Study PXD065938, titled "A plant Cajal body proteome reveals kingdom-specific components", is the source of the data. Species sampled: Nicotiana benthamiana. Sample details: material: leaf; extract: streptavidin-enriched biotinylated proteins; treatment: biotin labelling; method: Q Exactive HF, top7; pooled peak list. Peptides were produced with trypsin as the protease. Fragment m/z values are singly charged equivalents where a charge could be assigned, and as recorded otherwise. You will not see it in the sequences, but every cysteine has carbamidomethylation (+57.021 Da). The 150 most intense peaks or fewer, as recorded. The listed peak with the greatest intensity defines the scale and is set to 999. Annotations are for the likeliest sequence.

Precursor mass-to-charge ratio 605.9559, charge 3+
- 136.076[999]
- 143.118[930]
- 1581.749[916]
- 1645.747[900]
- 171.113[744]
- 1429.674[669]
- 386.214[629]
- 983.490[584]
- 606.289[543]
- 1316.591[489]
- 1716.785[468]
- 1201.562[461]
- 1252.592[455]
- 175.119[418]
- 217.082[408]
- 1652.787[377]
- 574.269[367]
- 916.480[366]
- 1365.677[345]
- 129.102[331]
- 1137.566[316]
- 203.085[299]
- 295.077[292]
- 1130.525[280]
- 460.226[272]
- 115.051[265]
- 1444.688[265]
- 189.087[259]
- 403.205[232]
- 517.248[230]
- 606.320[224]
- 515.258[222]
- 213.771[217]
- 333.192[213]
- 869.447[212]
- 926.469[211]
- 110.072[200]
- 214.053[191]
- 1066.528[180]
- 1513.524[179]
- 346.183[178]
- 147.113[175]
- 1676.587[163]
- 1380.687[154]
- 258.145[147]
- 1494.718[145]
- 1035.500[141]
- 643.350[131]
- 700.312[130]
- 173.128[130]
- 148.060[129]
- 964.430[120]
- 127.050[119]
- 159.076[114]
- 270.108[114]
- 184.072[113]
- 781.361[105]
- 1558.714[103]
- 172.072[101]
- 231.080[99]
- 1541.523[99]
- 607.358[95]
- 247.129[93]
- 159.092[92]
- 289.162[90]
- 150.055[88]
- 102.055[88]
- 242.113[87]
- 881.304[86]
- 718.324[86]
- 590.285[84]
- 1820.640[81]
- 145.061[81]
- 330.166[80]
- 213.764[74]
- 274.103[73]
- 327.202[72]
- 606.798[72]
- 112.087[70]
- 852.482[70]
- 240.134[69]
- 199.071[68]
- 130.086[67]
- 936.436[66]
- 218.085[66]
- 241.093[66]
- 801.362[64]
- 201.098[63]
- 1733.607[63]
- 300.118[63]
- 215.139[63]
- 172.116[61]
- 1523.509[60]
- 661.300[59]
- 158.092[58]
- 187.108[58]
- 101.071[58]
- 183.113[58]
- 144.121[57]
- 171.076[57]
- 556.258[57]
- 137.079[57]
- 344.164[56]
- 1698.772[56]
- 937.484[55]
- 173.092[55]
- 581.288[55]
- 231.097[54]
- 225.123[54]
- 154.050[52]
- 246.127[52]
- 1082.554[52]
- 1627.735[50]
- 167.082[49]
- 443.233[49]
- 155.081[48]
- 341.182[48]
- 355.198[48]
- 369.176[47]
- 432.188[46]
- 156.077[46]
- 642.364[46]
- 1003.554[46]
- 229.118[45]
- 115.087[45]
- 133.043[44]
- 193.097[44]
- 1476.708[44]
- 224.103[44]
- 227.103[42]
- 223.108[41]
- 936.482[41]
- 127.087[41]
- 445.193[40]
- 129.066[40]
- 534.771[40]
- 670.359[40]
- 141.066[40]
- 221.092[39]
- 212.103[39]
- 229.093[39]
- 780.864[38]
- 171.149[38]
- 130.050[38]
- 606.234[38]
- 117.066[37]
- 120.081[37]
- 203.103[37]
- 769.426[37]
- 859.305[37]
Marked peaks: y1 +R at 175.119, y2 +N at 289.162, y3 +P at 386.214, y4 +E at 515.258, y5 +K at 643.350, y7 +PE at 869.447, y8 +G at 926.469, y9 +G at 983.490, y10 +M[Oxidation] at 1130.525, y11 +A at 1201.562, y12 +D at 1316.591, y13 +L at 1429.674, y14 +E at 1558.714, y15 +S at 1645.747, y16 +A at 1716.785, b2 +VA at 171.113, b3 +S at 258.145, y1-17 at 158.092, y10-64 at 1066.528, y11-64 at 1137.566, y12-64 at 1252.592, y13-64 at 1365.677, y14-64 at 1494.718, y15-64 at 1581.749, y15-18 at 1627.735, y16-64 at 1652.787, y16-18 at 1698.772, b3-18 at 240.134, b4-18 at 369.176, a2 at 143.118, GGP internal at 212.103, SEL internal at 330.166, PEK internal at 355.198, SELD internal at 445.193, Imm-E at 102.055, Imm-R-17 at 112.087, a2 M+1 at 144.121, b2 M+1 at 172.116
Peptide call: VASELDAM[Oxidation]GGPEKEPNR, 99%
Elemental formula: C74H122N22O29S | Theoretical neutral mass: 1814.8469 Da | Intensity explained: 47% | Bonds covered: 15 of 16 | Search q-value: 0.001 | Stretches of unproven order: P11-E12